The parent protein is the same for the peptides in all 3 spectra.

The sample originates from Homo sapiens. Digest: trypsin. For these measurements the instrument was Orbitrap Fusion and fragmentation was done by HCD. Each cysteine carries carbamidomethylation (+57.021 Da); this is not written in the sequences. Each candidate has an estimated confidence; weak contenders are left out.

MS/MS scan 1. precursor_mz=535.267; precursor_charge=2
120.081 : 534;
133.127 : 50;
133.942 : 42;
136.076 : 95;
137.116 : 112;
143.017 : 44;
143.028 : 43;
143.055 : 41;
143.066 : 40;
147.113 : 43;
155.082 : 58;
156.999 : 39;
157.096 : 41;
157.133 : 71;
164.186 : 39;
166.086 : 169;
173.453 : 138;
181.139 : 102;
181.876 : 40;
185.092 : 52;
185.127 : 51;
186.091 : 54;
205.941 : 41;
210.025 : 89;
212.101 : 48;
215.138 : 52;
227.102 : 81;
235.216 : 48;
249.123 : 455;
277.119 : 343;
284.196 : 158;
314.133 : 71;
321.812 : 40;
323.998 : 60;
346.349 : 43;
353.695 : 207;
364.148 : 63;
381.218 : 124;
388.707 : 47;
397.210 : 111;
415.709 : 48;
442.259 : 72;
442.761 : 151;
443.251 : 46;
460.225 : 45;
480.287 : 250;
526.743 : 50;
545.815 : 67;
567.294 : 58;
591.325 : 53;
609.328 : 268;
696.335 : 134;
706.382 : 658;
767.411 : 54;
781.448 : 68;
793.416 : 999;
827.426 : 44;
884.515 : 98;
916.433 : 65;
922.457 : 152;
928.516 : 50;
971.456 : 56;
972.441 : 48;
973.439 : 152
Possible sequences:
1. FESPEVAER(+6) | near certain
Ion assignments: 793.416 y7 | 706.382 y6 | 120.081 Imm-F | 249.123 a2 | 277.119 b2 | 609.328 y5 | 480.287 y4 | 353.695 y6^2+ | 922.457 y8 | 381.218 y3 | 397.210 y7^2+ | 181.139 y1 | 227.102 internal PE | 314.133 internal ESP | 364.148 b3 | 185.092 internal SP | 157.096 internal SP-CO

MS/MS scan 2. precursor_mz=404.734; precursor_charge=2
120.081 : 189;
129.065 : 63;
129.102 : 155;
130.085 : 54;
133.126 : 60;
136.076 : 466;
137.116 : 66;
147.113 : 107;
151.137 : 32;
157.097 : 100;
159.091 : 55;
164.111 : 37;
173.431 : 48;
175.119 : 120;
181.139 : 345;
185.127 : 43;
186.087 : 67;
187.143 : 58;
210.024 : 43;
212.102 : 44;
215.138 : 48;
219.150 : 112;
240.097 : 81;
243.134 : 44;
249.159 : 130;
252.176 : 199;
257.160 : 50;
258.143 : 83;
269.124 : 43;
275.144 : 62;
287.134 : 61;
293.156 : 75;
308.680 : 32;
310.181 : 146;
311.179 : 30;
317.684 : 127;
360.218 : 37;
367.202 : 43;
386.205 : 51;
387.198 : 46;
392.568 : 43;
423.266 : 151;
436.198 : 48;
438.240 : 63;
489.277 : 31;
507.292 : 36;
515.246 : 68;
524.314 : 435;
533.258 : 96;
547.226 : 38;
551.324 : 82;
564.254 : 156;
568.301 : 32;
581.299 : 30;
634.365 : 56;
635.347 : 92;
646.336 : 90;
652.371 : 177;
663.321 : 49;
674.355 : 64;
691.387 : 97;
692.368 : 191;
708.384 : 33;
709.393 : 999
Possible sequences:
1. VGQTIER(+6) | near certain
Ion assignments: 709.393 y6 | 524.314 y4 | 181.139 y1 | 692.368 y6-NH3 | 652.371 y5 | 129.102 a2 | 423.266 y3 | 310.181 y2 | 317.684 y5-H2O^2+ | 157.097 b2 | 691.387 y6-H2O | 635.347 y5-NH3 | 293.156 y2-NH3 | 186.087 internal GQ | 287.134 internal GQT | 187.143 internal TI-CO | 634.365 y5-H2O | 386.205 b4 | 257.160 a3 | 215.138 internal TI | 243.134 internal IE | 269.124 internal GQT-H2O | 164.111 y1-NH3

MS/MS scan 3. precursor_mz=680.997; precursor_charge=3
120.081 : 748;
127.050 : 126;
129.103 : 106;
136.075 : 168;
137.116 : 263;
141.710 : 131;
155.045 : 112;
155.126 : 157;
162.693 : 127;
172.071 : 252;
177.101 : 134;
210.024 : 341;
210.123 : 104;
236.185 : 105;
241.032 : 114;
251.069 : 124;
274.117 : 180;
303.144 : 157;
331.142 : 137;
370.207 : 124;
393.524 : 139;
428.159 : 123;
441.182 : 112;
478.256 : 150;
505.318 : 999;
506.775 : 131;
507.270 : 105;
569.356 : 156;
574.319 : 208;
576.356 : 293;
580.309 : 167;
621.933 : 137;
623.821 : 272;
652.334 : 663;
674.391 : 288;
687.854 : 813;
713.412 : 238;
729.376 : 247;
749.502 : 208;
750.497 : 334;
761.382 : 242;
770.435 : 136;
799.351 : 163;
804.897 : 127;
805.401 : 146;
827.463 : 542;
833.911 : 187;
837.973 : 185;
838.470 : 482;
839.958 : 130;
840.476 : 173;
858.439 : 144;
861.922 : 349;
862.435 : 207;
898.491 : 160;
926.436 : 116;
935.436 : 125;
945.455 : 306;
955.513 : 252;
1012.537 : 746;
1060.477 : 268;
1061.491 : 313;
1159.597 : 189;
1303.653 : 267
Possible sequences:
1. GNFGGSFAGSFGGAGGHAPGVAR(+6) | near certain
Ion assignments: 505.318 y5 | 687.854 y16^2+ | 120.081 Imm-F | 1012.537 y12 | 652.334 y15^2+ | 827.463 y9 | 861.922 y20^2+ | 576.356 y6 | 623.821 y14^2+ | 1303.653 y15 | 955.513 y11 | 172.071 b2 | 761.382 y17^2+ | 713.412 y7 | 1159.597 y13 | 580.309 y13^2+ | 898.491 y10 | 478.256 y11^2+ | 805.401 y18^2+ 13C | 770.435 y8 | 506.775 y12^2+ | 804.897 y18^2+ | 155.045 b2-NH3

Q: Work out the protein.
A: Heterogeneous nuclear ribonucleoprotein M (HNRNPM, P52272).

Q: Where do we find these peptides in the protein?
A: VGQTIER (504-510), GNFGGSFAGSFGGAGGHAPGVAR (628-650), FESPEVAER (699-707).

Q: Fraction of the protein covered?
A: They cover 39 of 730 residues (5%).